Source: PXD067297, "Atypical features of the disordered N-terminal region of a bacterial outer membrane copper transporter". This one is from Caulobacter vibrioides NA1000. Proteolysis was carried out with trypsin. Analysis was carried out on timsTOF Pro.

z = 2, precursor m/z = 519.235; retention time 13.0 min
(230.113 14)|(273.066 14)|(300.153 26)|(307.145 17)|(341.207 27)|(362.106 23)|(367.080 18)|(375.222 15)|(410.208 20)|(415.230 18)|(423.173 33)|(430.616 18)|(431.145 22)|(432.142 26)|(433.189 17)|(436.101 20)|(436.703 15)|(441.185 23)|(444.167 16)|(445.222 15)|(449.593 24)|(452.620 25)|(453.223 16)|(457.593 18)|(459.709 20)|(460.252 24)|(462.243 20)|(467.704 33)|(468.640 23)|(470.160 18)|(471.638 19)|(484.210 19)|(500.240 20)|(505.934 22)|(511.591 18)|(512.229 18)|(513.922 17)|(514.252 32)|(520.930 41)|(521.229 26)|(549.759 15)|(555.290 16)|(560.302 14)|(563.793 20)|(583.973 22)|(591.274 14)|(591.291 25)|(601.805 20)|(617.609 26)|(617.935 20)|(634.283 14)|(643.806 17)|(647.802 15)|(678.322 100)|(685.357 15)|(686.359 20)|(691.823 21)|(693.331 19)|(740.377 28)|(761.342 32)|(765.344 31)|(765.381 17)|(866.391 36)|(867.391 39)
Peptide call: GNTSSETWR (confidence 99%)
Chemical formula: C42H64N14O17; Calculated monoisotopic mass: 1036.4574 Da; Share of listed intensity explained: 18%; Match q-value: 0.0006; Protein match: Fluoride-specific ion channel FluC (fluC, B8GX35); Position in protein: 59-67; Protein's organism: Caulobacter vibrioides; Neutral mass: 1036.455 Da; Stretches of unproven order: G1-N2, T7-R9
Labelled peaks:
(230.113 14) <?>|(273.066 14) <?>|(300.153 26) <?>|(307.145 17) <?>|(341.207 27) <?>|(362.106 23) <?>|(367.080 18) <?>|(375.222 15) <?>|(410.208 20) <?>|(415.230 18) <?>|(423.173 33) <?>|(430.616 18) <?>|(431.145 22) <?>|(432.142 26) <?>|(433.189 17) <?>|(436.101 20) <?>|(436.703 15) <?>|(441.185 23) <?>|(444.167 16) <?>|(445.222 15) <y3-NH3>|(449.593 24) <?>|(452.620 25) <?>|(453.223 16) <?>|(457.593 18) <?>|(459.709 20) <?>|(460.252 24) <?>|(462.243 20) <y3>|(467.704 33) <?>|(468.640 23) <?>|(470.160 18) <?>|(471.638 19) <?>|(484.210 19) <?>|(500.240 20) <?>|(505.934 22) <?>|(511.591 18) <?>|(512.229 18) <?>|(513.922 17) <?>|(514.252 32) <?>|(520.930 41) <?>|(521.229 26) <?>|(549.759 15) <?>|(555.290 16) <?>|(560.302 14) <?>|(563.793 20) <?>|(583.973 22) <?>|(591.274 14) <?>|(591.291 25) <y4>|(601.805 20) <?>|(617.609 26) <?>|(617.935 20) <?>|(634.283 14) <?>|(643.806 17) <?>|(647.802 15) <?>|(678.322 100) <y5>|(685.357 15) <?>|(686.359 20) <?>|(691.823 21) <?>|(693.331 19) <?>|(740.377 28) <?>|(761.342 32) <?>|(765.344 31) <y6>|(765.381 17) <?>|(866.391 36) <y7>|(867.391 39) <y7 isotope>